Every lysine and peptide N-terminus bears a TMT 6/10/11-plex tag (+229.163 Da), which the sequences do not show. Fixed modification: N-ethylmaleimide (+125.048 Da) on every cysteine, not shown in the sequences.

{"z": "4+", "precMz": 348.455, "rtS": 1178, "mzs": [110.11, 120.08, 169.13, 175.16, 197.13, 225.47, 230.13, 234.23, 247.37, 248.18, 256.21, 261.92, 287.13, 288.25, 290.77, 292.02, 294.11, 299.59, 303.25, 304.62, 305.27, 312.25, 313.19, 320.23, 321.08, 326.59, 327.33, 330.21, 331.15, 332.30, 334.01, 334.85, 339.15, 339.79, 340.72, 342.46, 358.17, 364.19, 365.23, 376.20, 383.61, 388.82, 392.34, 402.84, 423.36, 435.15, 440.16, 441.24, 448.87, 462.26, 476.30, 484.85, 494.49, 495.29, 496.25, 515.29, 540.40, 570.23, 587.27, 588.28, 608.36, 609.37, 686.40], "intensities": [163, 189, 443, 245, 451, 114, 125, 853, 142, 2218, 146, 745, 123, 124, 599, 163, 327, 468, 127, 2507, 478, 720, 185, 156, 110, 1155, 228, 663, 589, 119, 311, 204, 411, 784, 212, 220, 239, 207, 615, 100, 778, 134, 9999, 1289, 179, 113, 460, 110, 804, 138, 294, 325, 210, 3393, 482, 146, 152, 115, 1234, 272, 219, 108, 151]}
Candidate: QHLPVFQHR
Chance of being right: 99%
Modified residues: only the fixed ones
Formula: C61[13C]4H100N19[15N]O14
Matched intensity: 65%
Bond coverage: 7 of 8
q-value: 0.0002
Protein match: Deaminated glutathione amidase (Nit1, Q8VDK1)
Residues: 302-310
Protein's organism: Mus musculus
Interpreted peaks: y1 = 175.16 | y2 = 312.25 | y3 = 440.16 | y4 = 587.27 | y6^2 = 392.34 | y7^2 = 448.87 | b1 = 358.17 | b2 = 495.29 | b2^2 = 248.18 | b3 = 608.36 | b3^2 = 304.62 | b5^2 = 402.84 | b6^2 = 476.30 | a1 = 330.21 | y3 isotope = 441.24 | b2 isotope = 496.25 | y4 isotope = 588.28 | b3 isotope = 609.37

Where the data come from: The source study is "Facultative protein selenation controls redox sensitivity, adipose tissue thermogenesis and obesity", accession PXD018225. Sample: Mus musculus. Protease for the digest: trypsin. Instrument used: LTQ Orbitrap Velos. Fragmentation used: CID. Expect fragment mass errors of up to 0.5 m/z.